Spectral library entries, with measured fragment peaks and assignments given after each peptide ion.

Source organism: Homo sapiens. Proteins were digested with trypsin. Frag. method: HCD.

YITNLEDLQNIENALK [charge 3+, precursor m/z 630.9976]
BEGIN PEAKS
[120.0811, 86]
[129.1024, 119] <y1-H2O>
[130.0865, 89] <y1-NH3>
[136.0758, 303] <Y immonium>
[147.1129, 184] <y1>
[200.1393, 109] <internal NL-CO>
[201.1235, 170] <internal DL-CO>
[216.0976, 128] <internal TN>
[226.0822, 62]
[228.1347, 92] <internal NL>
[229.1180, 82] <internal DL>
[242.1501, 81] <internal LQ>
[245.0768, 66] <internal ED>
[249.1597, 623] <a2>
[260.1969, 129] <y2>
[269.1607, 102]
[277.1546, 236] <b2>
[294.1460, 75]
[311.1719, 71] <internal ITN-H2O>
[315.1291, 83] <internal ENA>
[329.1813, 119] <internal ITN>
[331.2338, 95] <y3>
[339.1654, 112] <internal NLE-H2O>
[357.1772, 81] <internal NLE>
[358.1627, 63] <internal LED>
[378.2017, 88] <b3>
[419.2385, 77]
[435.2004, 69]
[440.2603, 80]
[445.2775, 225] <y4>
[456.2520, 70] <y8-H2O^2+>
[475.2217, 73] <b4-NH3>
[492.2459, 130] <b4>
[537.3147, 694]
[542.2523, 68]
[544.2634, 64]
[548.2817, 77]
[556.3083, 159] <y5-H2O>
[561.3300, 63]
[573.2482, 112]
[574.3206, 999] <y5>
[577.3362, 79] <a5>
[588.3055, 118] <b5-NH3>
[605.3297, 255] <b5>
[609.3625, 84]
[662.3801, 75]
[687.4046, 371] <y6>
[688.4173, 123]
[707.4200, 65]
[716.3657, 65] <b6-H2O>
[717.3512, 77] <b6-NH3>
[734.3712, 103] <b6>
[748.3537, 125]
[784.4215, 208] <y7-NH3>
[801.4460, 856] <y7>
[814.3817, 62]
[831.3846, 101] <b7-H2O>
[832.3796, 151] <b7-NH3>
[849.3990, 527] <b7>
[895.4509, 65]
[912.4800, 283] <y8-NH3>
[929.5071, 174] <y8>
[945.4646, 66] <b8-NH3>
[968.4439, 117]
END PEAKS
How sure: confident